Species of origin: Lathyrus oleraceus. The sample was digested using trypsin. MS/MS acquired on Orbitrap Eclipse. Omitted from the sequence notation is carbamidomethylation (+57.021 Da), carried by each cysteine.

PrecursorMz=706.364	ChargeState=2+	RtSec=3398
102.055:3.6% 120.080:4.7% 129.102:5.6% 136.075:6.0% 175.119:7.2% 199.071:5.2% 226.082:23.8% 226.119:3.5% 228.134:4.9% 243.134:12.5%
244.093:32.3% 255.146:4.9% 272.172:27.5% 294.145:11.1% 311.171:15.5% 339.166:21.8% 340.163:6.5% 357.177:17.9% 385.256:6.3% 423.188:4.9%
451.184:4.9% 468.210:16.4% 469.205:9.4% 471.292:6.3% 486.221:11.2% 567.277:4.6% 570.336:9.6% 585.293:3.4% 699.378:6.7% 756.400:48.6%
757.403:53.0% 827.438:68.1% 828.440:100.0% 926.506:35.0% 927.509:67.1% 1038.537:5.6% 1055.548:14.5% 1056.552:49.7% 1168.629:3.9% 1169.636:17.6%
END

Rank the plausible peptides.
ENLEVAGENALPR - 99%

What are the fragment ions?
827.438,y8
756.400,y7
926.506,y9
244.093,b2
272.172,y2
226.082,b2-H2O
339.166,b3-H2O
357.177,b3
468.210,b4-H2O
1055.548,y10
243.134,int LE
486.221,b4
570.336,y5
175.119,y1
699.378,y6
385.256,y3
255.146,y2-NH3
228.134,int NL
567.277,b5-H2O
1168.629,y11
102.055,a1
585.293,b5